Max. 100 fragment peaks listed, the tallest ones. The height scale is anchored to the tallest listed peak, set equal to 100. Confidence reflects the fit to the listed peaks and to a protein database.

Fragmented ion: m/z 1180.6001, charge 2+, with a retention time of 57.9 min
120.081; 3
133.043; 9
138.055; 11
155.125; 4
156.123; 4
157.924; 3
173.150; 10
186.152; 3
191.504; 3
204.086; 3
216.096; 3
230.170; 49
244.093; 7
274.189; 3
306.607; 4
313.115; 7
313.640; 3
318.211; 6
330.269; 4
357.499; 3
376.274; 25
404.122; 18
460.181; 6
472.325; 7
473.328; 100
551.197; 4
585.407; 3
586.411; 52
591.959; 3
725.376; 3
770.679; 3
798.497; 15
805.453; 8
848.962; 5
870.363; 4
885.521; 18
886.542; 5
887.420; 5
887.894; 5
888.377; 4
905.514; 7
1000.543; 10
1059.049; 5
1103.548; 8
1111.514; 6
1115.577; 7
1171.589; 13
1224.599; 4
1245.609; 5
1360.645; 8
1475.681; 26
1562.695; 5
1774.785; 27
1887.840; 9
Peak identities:
376.27: y1
473.33: y2
586.41: y3
798.50: y5
885.52: y6
1000.54: y7
1115.58: y8
805.45: y10 2+
848.96: y11 2+
905.51: y12 2+
1059.05: y14 2+
244.09: b2
404.12: b3
551.20: b4
888.38: b7
1245.61: b8
1360.65: b9
1475.68: b10
1562.70: b11
1774.79: b13
887.89: b13 2+
1887.84: b14
870.36: b7-H2O
216.10: a2
1171.59: precursor-H2O 2+
725.38: int HK(+229.16)DD
120.08: immonium F
133.04: immonium C(cam)
230.17: intact tag
Sequences that fit:
1) NEC(+57.02)FLSHK(+229.16)DDSPDLPK(+229.16)	0.99
Molecular formula: C97[13C]8H164N24[15N]2O33S | Precursor error: -1.2 ppm | Matched intensity: 79% | Cleavages seen: 13 of 15 | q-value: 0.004 | Stretches of unproven order: N1-E2, P12-D13

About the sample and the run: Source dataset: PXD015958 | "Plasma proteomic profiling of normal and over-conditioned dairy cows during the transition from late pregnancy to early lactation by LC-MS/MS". The origin of the sample is Bos taurus. The study asks how the plasma proteome of dairy cows changes during the transition from late pregnancy to early lactation, and whether it differs between over-conditioned (high body condition score) and normal cows. Plasma from 5 cows per group at days -49, +7 and +21 relative to calving was measured by TMT 10plex quantitative proteomics, with a pooled internal standard in each plex. Conditions of this sample: strain: Holstein; material: blood plasma. Proteolysis: trypsin. Instrument = Q Exactive Plus.